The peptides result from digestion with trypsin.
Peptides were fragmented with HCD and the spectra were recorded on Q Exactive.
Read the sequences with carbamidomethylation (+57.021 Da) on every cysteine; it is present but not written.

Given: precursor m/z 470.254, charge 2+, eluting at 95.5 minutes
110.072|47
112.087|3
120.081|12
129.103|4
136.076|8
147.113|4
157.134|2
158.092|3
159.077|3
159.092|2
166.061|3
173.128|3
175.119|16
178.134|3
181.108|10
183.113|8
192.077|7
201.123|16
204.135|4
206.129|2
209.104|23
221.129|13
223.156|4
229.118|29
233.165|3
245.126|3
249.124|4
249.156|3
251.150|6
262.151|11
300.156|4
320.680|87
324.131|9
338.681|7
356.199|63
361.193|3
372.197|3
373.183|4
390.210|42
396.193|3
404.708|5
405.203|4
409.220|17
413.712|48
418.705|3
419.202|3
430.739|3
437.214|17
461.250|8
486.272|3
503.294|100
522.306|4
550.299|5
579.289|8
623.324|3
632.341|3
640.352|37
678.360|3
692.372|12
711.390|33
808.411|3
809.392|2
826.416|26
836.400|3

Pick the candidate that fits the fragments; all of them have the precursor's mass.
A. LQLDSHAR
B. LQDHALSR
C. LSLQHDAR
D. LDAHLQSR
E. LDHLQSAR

Final answer: D, LDAHLQSR.

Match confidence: strong
What each peak is: imm. H = 110.072 | imm. R-NH3 = 112.087 | y1-NH3 = 158.092 | y1 = 175.119 | int AH-CO = 181.108 | a2 = 201.123 | int AH = 209.104 | int HL-CO = 223.156 | b2 = 229.118 | y2-NH3 = 245.126 | int HL = 251.150 | y2 = 262.151 | b3 = 300.156 | y5^2 = 320.680 | int DAH = 324.131 | y6^2 = 356.199 | y3-H2O = 372.197 | y3-NH3 = 373.183 | y3 = 390.210 | y7-H2O^2 = 404.708 | y7-NH3^2 = 405.203 | a4 = 409.220 | y7^2 = 413.712 | b4-H2O = 419.202 | b4 = 437.214 | parent-H2O^2 = 461.250 | y4-NH3 = 486.272 | y4 = 503.294 | a5 = 522.306 | b5 = 550.299 | y5-NH3 = 623.324 | y5 = 640.352 | b6 = 678.360 | y6 = 711.390 | y7-H2O = 808.411 | y7-NH3 = 809.392 | y7 = 826.416